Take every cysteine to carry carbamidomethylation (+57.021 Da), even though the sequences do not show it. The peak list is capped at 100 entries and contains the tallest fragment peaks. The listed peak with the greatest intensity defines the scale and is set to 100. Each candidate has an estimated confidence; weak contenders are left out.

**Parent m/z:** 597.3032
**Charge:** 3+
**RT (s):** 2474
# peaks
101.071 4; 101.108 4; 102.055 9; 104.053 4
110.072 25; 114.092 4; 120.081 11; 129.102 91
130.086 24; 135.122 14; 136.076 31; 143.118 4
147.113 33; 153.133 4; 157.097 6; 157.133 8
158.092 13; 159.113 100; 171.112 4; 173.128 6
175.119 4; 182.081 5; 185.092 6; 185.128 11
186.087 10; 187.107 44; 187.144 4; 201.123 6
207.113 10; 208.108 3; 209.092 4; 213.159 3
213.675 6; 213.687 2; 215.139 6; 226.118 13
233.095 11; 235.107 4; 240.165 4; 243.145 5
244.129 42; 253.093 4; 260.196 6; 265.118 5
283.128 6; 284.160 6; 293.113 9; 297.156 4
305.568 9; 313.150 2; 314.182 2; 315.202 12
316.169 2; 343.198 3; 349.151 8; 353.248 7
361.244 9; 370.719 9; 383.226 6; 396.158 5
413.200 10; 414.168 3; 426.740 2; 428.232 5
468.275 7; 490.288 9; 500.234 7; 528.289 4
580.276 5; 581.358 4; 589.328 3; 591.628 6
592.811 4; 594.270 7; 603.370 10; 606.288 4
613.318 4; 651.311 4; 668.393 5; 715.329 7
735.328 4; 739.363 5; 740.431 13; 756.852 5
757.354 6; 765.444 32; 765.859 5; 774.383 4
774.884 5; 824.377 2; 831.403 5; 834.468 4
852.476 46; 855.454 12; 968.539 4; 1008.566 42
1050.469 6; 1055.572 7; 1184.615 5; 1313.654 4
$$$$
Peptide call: KNAYEESLDHLETLK, 0.99
Mods: none; Monoisotopic mass: 1788.8894 Da; Explained intensity: 40%; Bond coverage: 14 of 14; Taxon: Mus musculus; Observed mass: 1788.888 Da; Specificity: one end was not made by the enzyme; Stretches of unproven order: none
Peak labels: y1-H2O = 129.102, y1 = 147.113, imm Y = 136.076, imm H = 110.072, y1-NH3 = 130.086, y6 = 740.431, b2-NH3 = 226.118, y7 = 855.454, y5 = 603.370, y4 = 490.288, imm E = 102.055, y6++ = 370.719, y3 = 361.244, internal-NAY = 349.151, y9 = 1055.572, b12++ = 715.329, b10++ = 594.270, b13-H2O++ isotope = 757.354, y2 = 260.196, precursor-NH3+++ = 591.628, b9 = 1050.469, b13-H2O++ = 756.852, y7++ = 428.232, b13++ = 765.859, y13++ isotope = 774.884, y10 = 1184.615, y14++ = 831.403, b2 = 243.145, b6 = 735.328, y13++ = 774.383, y8 = 968.539, y11 = 1313.654, b5 = 606.288, b3-NH3 = 297.156, y10++ = 592.811, y9++ = 528.289, a1 = 101.108, b3 = 314.182

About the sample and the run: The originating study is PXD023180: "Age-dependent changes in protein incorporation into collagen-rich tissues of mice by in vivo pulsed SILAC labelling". The sample under study is from Mus musculus. Sample details: treatment: pulsed SILAC heavy lysine diet. Digestion protease: trypsin. Fragmented using HCD.